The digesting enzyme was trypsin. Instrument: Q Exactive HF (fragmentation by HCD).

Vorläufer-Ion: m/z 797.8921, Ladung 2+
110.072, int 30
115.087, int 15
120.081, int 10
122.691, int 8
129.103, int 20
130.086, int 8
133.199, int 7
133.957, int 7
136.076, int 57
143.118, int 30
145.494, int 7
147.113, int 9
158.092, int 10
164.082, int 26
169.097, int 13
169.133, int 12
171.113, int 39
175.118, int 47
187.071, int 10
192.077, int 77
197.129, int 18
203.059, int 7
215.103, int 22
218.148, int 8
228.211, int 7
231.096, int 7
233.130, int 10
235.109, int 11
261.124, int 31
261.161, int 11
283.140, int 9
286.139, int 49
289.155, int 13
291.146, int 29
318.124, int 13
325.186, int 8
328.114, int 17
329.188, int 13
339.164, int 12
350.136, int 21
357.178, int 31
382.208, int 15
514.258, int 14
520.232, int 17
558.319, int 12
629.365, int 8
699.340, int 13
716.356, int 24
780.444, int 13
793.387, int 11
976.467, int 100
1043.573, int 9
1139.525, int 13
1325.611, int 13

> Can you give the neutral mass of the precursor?
The calculation (m/z − 1.00728) × 2 returns 1593.770 Da.

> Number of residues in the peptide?
14 residues long.

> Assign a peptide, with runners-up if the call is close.
VAVDAYPYPVGQC(cam)R - secure

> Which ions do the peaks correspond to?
[(136.076, "immonium Y"), (143.118, "a(2)"), (158.092, "y(1)-17"), (171.113, "b(2)"), (175.118, "y(1)"), (286.139, "int(AVD)"), (318.124, "y(2)-17"), (350.136, "int(DAY)"), (357.178, "int(AVDA)"), (382.208, "int(PVGQ)"), (520.232, "y(4)"), (716.356, "b(7)"), (976.467, "b(9)"), (1139.525, "y(9)"), (1325.611, "y(11)")]

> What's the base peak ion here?
m/z 976.467 is identified as b(9), representing the first 9 residues (VAVDAYPYP), charge 1+.

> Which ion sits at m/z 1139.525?
m/z 1139.525 is assigned as y(9), that is, the last 9 residues (YPYPVGQCR), charge 1+.

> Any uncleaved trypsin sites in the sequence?
Missed cleavages: none.